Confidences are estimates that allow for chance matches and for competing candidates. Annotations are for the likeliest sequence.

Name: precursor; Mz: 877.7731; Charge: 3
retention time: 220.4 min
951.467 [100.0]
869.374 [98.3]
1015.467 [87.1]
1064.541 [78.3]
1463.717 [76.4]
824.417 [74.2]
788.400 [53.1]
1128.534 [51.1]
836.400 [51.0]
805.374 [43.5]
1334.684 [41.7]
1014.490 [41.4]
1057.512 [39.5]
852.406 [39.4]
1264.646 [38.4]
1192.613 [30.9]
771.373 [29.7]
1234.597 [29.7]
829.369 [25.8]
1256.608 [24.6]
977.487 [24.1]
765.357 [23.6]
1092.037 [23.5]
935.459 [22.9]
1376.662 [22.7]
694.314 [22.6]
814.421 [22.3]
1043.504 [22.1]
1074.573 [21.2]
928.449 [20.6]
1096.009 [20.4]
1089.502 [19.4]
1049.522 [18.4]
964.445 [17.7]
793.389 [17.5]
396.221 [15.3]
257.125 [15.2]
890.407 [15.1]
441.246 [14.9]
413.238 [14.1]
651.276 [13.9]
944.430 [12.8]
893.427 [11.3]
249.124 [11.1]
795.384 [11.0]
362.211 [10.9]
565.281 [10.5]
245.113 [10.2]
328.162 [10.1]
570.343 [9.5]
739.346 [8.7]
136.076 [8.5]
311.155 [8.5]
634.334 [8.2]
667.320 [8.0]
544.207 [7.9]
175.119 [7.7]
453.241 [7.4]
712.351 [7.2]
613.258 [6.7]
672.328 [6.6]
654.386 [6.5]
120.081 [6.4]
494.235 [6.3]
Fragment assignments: y7-CH4SO 951.467; y7 1015.467; y11-CH4SO 1334.684; y6 852.406; y9-CH4SO 1192.613; y9 1256.608; b3 257.125; b5 441.246; b4 328.162; immonium Y 136.076; y5 634.334; y1 175.119
Candidates: {"AGQALVALGDHAEAAQLYW[Dioxidation]QALM[Oxidation]R": "40%"}

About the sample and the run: Organisms in this study: Homo sapiens and Toxoplasma gondii RH. Proteins were cut into peptides with trypsin. Tandem mass spectra were obtained on Q Exactive HF.